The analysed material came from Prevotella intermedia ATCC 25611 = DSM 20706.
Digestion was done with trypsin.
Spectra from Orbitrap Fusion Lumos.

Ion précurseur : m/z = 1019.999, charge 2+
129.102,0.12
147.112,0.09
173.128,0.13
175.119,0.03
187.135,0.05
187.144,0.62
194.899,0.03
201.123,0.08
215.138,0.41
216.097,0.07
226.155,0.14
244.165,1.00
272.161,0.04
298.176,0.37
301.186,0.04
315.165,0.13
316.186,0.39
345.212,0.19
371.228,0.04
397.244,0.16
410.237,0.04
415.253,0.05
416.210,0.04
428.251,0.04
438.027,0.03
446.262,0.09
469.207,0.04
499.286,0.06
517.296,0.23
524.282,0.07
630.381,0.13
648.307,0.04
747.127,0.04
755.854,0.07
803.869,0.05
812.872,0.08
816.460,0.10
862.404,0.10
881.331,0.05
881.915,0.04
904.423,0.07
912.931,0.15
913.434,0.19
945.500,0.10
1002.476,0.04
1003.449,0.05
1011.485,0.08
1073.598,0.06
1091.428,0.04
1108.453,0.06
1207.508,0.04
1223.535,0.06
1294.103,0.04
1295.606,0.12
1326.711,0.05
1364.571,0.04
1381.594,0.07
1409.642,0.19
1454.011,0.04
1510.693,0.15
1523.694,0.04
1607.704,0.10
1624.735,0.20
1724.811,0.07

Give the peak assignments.
244.165 y2 | 187.144 a2 | 215.138 b2 | 316.186 b3 | 298.176 b3-H2O | 517.296 y5 | 1624.735 y13 | 913.434 y15(2+)+i | 345.212 y3 | 397.244 b4-H2O | 1510.693 y12 | 912.931 y15(2+) | 226.155 y2-H2O | 173.128 int TV-CO | 630.381 y6 | 315.165 int TVN | 129.102 y1-H2O | 1295.606 y10 | 862.404 y14(2+) | 1607.704 y13-NH3 | 945.500 y8 | 816.460 y7 | 147.112 y1 | 446.262 y4 | 1011.485 p-NH3(2+) | 201.123 int TV | 812.872 y13(2+) | 755.854 y12(2+) | 904.423 y15-NH3(2+) | 216.097 int NT | 1223.535 b10 | 1073.598 y9 | 499.286 y5-H2O | 415.253 b4 | 803.869 y13-H2O(2+) | 428.251 y4-H2O | 416.210 int TVNT | 648.307 y10(2+)

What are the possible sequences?
1. TITVNTNC[Cysteinyl]KEWIATTPK (prob. 90%)

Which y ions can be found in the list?
y1, y2, y3, y4, y5, y6, y7, y8, y9, y10, y12, y13, y14 and y15.